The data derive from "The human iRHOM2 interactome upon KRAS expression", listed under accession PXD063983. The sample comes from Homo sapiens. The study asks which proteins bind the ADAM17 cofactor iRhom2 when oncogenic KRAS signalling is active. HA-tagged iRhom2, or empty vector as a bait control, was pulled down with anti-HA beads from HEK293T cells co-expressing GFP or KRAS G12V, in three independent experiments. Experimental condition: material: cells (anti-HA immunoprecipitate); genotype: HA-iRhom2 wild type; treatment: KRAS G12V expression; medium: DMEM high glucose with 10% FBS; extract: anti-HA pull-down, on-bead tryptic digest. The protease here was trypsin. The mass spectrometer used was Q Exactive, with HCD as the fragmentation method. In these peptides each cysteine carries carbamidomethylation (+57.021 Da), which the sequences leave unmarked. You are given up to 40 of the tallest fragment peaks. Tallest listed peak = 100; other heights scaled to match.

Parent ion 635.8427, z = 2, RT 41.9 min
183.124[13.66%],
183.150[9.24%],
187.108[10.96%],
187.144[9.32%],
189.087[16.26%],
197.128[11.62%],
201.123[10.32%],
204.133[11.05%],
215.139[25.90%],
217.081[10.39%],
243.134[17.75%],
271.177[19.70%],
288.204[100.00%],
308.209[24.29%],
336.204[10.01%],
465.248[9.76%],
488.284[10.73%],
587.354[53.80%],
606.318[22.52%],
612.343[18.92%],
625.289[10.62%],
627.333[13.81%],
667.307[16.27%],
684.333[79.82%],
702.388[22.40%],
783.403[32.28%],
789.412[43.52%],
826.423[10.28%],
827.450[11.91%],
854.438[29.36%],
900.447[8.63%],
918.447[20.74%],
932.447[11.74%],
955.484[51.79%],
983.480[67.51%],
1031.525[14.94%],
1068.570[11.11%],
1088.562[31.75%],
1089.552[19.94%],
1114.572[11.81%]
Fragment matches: {"y2 +LR": 288.204, "y4 +AE": 488.284, "y5 +V": 587.354, "b2 +TD": 217.081, "b6": 684.333, "b7 +V": 783.403, "b8 +A": 854.438, "b9 +E": 983.480, "y2-17": 271.177, "a2": 189.087, "a9": 955.484, "parent-17(2+)": 627.333, "PV internal": 197.128, "EL-28 internal": 215.139, "EL internal": 243.134}
Leading candidate: TDAWLPVAELR (75%)